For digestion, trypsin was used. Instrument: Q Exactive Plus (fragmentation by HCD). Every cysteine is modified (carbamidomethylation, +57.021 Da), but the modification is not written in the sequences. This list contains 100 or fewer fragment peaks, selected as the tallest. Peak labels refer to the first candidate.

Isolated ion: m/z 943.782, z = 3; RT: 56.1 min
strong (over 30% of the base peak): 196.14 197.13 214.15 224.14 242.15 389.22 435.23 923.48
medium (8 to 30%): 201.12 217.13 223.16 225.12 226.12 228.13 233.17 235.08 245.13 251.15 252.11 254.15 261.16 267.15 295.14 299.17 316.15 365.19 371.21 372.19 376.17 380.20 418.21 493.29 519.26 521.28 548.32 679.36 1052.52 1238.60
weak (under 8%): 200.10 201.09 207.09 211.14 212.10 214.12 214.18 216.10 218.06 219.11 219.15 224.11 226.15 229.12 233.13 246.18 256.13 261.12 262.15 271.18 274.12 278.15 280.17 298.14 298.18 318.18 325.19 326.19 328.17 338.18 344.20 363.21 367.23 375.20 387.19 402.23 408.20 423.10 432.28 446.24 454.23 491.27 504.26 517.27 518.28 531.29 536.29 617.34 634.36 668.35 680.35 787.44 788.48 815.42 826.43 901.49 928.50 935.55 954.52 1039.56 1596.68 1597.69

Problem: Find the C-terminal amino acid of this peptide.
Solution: Arginine, i.e. R.

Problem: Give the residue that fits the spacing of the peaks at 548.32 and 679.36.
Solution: They sit 131.04 apart, and that matches methionine (M) (residue mass 131.04).

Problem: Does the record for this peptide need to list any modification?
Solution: Yes, it is modified: oxidation on M12.

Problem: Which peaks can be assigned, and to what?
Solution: internal-LP (211.14) | a(2) (214.15) | internal-PF-28 (217.13) | internal-HI-28 (223.16) | internal-NH-28 (224.11) | b(2)-18 (224.14) | b(2)-17 (225.12) | internal-PY-28 (233.13) | internal-LF-28 (233.17) | b(2) (242.15) | internal-PF (245.13) | internal-HI (251.15) | internal-NH (252.11) | internal-PY (261.12) | internal-LF (261.16) | internal-FF-28 (267.15) | internal-IC (274.12) | internal-FF (295.14) | internal-FLG (318.18) | y(2) (338.18) | internal-NHI (365.19) | b(3)-18 (371.21) | b(3)-17 (372.19) | internal-PFM (376.17) | b(3) (389.22) | internal-GVNH (408.20) | y(3)-17 (418.21) | internal-CM(+15.99)D (423.10) | y(3) (435.23) | b(4)-18 (518.28) | b(4)-17 (519.26) | y(4)-17 (531.29) | b(4) (536.29) | y(4) (548.32) | y(5) (679.36) | b(7)-18 (787.44) | y(6) (826.43) | b(8)-18 (901.49) | y(7) (923.48) | y(8) (1052.52) | y(9) (1238.60)

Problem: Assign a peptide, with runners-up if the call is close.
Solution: QLFFLGVNHICM(+15.99)DWEPFMLPYR
Probability: 0.99

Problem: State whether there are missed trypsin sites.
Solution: No.

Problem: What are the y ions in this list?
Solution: y2, y3, y4, y5, y6, y7, y8 and y9.

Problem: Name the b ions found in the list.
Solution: b2, b3 and b4.